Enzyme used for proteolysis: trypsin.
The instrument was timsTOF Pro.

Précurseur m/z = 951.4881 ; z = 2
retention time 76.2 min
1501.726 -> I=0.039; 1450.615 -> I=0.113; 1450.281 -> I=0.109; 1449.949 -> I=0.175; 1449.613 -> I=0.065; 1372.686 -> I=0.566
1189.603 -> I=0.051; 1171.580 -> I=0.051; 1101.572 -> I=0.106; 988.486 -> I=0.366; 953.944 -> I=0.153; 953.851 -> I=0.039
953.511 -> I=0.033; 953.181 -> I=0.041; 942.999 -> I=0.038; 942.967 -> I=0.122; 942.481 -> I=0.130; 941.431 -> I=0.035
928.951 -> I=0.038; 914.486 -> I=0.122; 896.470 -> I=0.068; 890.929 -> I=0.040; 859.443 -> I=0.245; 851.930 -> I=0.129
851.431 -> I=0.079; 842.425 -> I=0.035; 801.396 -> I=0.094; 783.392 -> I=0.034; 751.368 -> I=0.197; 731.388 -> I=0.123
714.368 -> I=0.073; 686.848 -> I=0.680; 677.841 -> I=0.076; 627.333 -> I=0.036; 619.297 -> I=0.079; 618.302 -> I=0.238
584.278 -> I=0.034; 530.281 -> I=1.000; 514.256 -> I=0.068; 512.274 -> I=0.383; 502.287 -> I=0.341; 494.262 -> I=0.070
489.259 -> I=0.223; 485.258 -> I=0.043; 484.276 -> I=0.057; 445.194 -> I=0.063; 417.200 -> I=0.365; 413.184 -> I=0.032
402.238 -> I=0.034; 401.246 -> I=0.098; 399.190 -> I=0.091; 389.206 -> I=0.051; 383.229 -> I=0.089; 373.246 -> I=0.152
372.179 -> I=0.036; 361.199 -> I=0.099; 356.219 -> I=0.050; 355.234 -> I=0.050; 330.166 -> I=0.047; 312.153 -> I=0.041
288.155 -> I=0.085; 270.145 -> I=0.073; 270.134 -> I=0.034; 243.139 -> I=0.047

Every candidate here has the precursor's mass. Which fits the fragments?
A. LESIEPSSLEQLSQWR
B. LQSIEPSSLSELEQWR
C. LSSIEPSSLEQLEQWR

C, which is LSSIEPSSLEQLEQWR.

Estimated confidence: 99%
Peaks accounted for: {"b3-H2O": 270.145, "b3": 288.155, "internal-SIE": 330.166, "y2": 361.199, "a4": 373.246, "b4-H2O": 383.229, "b4": 401.246, "internal-SSIE": 417.200, "internal-LEQL": 484.276, "y3": 489.259, "a5": 502.287, "b5-H2O": 512.274, "b5": 530.281, "y4": 618.302, "b6": 627.333, "y11-H2O 2+": 677.841, "y11 2+": 686.848, "b7": 714.368, "y5": 731.388, "y12 2+": 751.368, "b8-H2O": 783.392, "b8": 801.396, "y6-NH3": 842.425, "y14 2+": 851.431, "y14 2+ isotope": 851.930, "y6": 859.443, "b9-H2O": 896.470, "b9": 914.486, "precursor-H2O 2+": 942.481, "precursor-NH3 2+": 942.967, "y7": 988.486, "y8": 1101.572, "b11": 1171.580, "y11": 1372.686, "y12": 1501.726}